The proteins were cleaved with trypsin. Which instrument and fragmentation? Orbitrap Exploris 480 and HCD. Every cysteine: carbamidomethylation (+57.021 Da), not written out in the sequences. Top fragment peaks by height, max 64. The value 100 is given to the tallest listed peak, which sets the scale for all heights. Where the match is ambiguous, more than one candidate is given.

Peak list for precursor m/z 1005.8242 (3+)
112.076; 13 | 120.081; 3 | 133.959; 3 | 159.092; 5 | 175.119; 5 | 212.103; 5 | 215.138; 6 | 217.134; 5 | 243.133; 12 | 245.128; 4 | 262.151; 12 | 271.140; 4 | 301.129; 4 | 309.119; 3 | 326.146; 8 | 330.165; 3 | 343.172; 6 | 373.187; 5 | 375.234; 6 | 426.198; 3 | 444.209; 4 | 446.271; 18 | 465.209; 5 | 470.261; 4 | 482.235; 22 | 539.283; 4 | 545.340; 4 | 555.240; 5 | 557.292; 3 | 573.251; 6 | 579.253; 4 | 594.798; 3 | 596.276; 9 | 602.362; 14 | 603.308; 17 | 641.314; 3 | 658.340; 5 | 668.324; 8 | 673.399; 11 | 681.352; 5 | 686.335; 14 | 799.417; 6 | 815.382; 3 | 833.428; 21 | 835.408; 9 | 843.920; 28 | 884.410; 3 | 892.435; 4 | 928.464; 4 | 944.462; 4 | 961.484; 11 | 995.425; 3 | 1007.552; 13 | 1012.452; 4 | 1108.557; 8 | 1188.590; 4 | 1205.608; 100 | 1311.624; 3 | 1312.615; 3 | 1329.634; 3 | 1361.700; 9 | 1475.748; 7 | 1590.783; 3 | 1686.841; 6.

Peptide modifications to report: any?
Yes, modified as follows: formylation on K16.

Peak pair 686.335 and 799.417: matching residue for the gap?
The residue matching the gap of 113.082 is leucine or isoleucine (L/I), residue mass 113.084.

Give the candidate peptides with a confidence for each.
IESEGGLIETWNPNNK[+27.9949]PFQCAGVALSR
Estimated confidence: fairly confident, 90%

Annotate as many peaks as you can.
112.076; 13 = unknown | 120.081; 3 = immonium F | 133.959; 3 = unknown | 159.092; 5 = immonium W | 175.119; 5 = y1 | 212.103; 5 = internal NP | 215.138; 6 = a2 | 217.134; 5 = internal PF-CO | 243.133; 12 = b2 | 245.128; 4 = internal PF | 262.151; 12 = y2 | 271.140; 4 = internal NK[+27.9949] | 301.129; 4 = internal WN | 309.119; 3 = unknown | 326.146; 8 = internal NPN | 330.165; 3 = b3 | 343.172; 6 = unknown | 373.187; 5 = internal PFQ | 375.234; 6 = y3 | 426.198; 3 = unknown | 444.209; 4 = unknown | 446.271; 18 = y4 | 465.209; 5 = unknown | 470.261; 4 = unknown | 482.235; 22 = internal PNNK[+27.9949] | 539.283; 4 = unknown | 545.340; 4 = y5 | 555.240; 5 = b6-H2O | 557.292; 3 = unknown | 573.251; 6 = b6 | 579.253; 4 = unknown | 594.798; 3 = y11-NH3++ | 596.276; 9 = unknown | 602.362; 14 = y6 | 603.308; 17 = y11++ | 641.314; 3 = unknown | 658.340; 5 = a7 | 668.324; 8 = b7-H2O | 673.399; 11 = y7 | 681.352; 5 = y12++ | 686.335; 14 = b7 | 799.417; 6 = b8 | 815.382; 3 = unknown | 833.428; 21 = y8 | 835.408; 9 = y15-NH3++ | 843.920; 28 = y15++ | 884.410; 3 = unknown | 892.435; 4 = y16-NH3++ | 928.464; 4 = b9 | 944.462; 4 = y9-NH3 | 961.484; 11 = y9 | 995.425; 3 = unknown | 1007.552; 13 = unknown | 1012.452; 4 = unknown | 1108.557; 8 = y10 | 1188.590; 4 = y11-NH3 | 1205.608; 100 = y11 | 1311.624; 3 = b12-H2O | 1312.615; 3 = b12-NH3 | 1329.634; 3 = b12 | 1361.700; 9 = y12 | 1475.748; 7 = y13 | 1590.783; 3 = unknown | 1686.841; 6 = y15.

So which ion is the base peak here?
Assignment for m/z 1205.608: y11, i.e. the last 11 residues (PFQCAGVALSR), charge 1+.